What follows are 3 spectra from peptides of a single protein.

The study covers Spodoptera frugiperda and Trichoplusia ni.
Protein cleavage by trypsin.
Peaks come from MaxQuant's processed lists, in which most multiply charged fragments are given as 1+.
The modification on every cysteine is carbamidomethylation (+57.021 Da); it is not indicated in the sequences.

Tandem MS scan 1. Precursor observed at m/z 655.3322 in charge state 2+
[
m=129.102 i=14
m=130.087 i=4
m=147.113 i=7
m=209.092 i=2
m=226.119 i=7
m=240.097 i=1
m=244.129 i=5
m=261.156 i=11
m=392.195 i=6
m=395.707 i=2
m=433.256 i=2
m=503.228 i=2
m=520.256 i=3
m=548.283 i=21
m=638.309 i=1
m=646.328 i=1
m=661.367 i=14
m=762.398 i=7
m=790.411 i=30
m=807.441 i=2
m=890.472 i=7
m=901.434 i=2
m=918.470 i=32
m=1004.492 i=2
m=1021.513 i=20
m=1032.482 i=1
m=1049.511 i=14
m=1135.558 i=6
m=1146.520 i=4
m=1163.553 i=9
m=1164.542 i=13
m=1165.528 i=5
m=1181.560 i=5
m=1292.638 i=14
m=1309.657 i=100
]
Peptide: RLYDLEQMNK (99%)
Assigned peaks:
y1-18	129.102
y1-17	130.087
y1	147.113
y2-17	244.129
y2	261.156
y3	392.195
b6(2+)	395.707
b3	433.256
y4-17	503.228
y4	520.256
b4	548.283
p-18(2+)	646.328
b5	661.367
b6	790.411
a7	890.472
b7-17	901.434
b7	918.470
a8	1021.513
b8-17	1032.482
b8	1049.511
a9	1135.558
b9-17	1146.520
b9	1163.553
p	1309.657

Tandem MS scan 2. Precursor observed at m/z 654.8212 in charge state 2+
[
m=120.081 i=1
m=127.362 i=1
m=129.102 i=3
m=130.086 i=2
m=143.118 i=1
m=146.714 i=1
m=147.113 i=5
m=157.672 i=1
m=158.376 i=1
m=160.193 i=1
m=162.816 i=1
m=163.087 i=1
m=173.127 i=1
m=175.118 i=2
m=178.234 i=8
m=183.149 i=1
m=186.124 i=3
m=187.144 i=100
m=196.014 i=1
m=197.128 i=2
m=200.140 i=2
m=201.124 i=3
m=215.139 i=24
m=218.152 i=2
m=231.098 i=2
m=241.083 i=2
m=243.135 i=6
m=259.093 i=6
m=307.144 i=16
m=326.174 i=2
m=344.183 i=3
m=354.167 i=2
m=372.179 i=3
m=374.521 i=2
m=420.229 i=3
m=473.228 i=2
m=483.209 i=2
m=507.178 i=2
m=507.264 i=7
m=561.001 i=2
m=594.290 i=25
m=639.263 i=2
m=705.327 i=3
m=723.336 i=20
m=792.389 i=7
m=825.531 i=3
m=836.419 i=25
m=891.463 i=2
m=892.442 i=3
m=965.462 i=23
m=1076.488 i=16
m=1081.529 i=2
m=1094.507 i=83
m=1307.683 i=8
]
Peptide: TIEELESSLCK (99%)
Assigned peaks:
y1-18	129.102
y1-17	130.086
y1	147.113
int SL-28	173.127
a2	187.144
b2-18	197.128
int SL	201.124
b2	215.139
int EE-28	231.098
int EE-18	241.083
int IE	243.135
int EE	259.093
y2	307.144
b3-18	326.174
b3	344.183
int IEE-18	354.167
int IEE	372.179
y3	420.229
b4	473.228
y4	507.264
y5	594.290
y6-18	705.327
y6	723.336
y7	836.419
y8	965.462
y9-18	1076.488
y9	1094.507

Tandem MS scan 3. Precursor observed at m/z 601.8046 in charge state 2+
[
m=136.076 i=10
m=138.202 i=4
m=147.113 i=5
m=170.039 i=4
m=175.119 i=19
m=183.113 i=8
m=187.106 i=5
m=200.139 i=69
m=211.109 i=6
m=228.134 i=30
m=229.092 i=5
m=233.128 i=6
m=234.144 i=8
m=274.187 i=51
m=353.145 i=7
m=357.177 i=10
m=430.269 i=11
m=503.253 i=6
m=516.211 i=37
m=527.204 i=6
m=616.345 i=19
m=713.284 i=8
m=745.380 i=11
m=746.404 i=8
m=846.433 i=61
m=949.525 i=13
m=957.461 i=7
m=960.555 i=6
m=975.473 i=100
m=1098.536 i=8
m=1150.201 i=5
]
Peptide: NLETEINDVR (99%)
Assigned peaks:
y1	175.119
a2	200.139
b2-17	211.109
b2	228.134
y2	274.187
b3	357.177
y4	503.253
y5	616.345
y6	745.380
y7	846.433
y8-18	957.461
y8	975.473

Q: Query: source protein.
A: Golgin subfamily A member 4-like isoform X1 (LOC113492689, A0A7E5VCV9, Trichoplusia ni).

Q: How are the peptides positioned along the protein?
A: NLETEINDVR (936-945), TIEELESSLCK (961-971), RLYDLEQMNK (1157-1166).

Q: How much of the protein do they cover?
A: 2% (31 of 1269 residues).